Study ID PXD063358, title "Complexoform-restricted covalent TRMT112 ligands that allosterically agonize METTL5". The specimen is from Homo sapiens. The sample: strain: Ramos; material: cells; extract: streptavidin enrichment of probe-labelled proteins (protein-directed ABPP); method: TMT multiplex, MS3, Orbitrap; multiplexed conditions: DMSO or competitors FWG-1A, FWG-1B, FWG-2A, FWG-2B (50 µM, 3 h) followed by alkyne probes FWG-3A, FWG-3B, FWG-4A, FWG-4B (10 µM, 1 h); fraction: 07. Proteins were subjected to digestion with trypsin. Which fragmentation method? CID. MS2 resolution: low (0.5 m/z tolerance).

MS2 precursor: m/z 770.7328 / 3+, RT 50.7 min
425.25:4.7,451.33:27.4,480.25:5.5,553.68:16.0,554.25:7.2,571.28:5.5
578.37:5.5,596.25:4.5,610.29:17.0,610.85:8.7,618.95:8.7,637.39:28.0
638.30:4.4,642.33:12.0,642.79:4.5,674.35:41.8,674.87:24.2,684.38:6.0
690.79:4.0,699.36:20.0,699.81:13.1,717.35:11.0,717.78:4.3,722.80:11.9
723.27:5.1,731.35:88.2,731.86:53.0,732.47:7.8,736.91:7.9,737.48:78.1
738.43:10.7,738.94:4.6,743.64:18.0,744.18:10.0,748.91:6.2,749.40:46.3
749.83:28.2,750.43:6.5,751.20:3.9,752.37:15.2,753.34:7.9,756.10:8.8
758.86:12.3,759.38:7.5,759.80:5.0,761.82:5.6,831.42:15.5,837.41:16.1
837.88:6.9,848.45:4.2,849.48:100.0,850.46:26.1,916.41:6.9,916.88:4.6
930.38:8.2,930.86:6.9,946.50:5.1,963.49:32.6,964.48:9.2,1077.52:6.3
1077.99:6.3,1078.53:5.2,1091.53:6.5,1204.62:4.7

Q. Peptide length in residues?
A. Length: 13 residues.

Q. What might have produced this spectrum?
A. (tmtpro)-EHIM(ox)QM(ox)LQNPDWK(tmtpro)
Assignment confidence: 99%

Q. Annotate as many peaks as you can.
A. y1 at 451.33; y2 at 637.39; y3 at 752.37; y4 at 849.48; y4^2 at 425.25; y5 at 963.49; y6 at 1091.53; y7 at 1204.62; b2 at 571.28; b3 at 684.38; b4 at 831.42; b5^2 at 480.25; b6^2 at 553.68; b7^2 at 610.29; b8^2 at 674.35; b9^2 at 731.35; b11^2 at 837.41; b12^2 at 930.38; y5-17 at 946.50; b9-17^2 or b9-18^2 at 722.80; y2 13C at 638.30; y3 13C at 753.34; y4 13C at 850.46; y5 13C at 964.48

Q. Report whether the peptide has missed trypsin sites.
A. Zero.